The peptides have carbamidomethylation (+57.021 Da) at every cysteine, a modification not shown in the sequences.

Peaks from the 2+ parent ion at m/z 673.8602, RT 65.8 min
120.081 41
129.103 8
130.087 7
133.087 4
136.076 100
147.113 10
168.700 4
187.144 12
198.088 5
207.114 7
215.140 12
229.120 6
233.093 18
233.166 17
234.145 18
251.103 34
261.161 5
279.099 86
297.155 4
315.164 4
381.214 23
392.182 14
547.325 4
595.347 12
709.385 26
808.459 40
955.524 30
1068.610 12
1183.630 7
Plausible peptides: {"YDLFVNTLFSK": 0.99}
Precursor mass error: +10.4 ppm | Explained intensity: 92% | Bonds covered: 9 of 10 | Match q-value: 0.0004 | From protein: Myosin regulatory light chain (mlcR, P13833) | Protein positions: 150-160 | Measured neutral mass: 1345.706 Da | Residues whose order the peaks leave open: T7-L8
Peaks accounted for: y1 = 147.113, y2 = 234.145, y3 = 381.214, y5 = 595.347, y6 = 709.385, y7 = 808.459, y8 = 955.524, y9 = 1068.610, y10 = 1183.630, b2 = 279.099, b3 = 392.182, y1-H2O = 129.103, y1-NH3 = 130.087, a2 = 251.103, int TL-CO = 187.144, int TL = 215.140, int DL = 229.120, int LF-CO = 233.166, int LF = 261.161, int VNT-H2O = 297.155, int VNT = 315.164, Imm-F = 120.081, Imm-Y = 136.076

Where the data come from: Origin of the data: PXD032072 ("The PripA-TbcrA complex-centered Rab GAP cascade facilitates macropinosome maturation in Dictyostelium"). The analysed material came from Dictyostelium discoideum. Protein digestion was performed with trypsin. Recorded with HCD fragmentation (instrument: Q Exactive).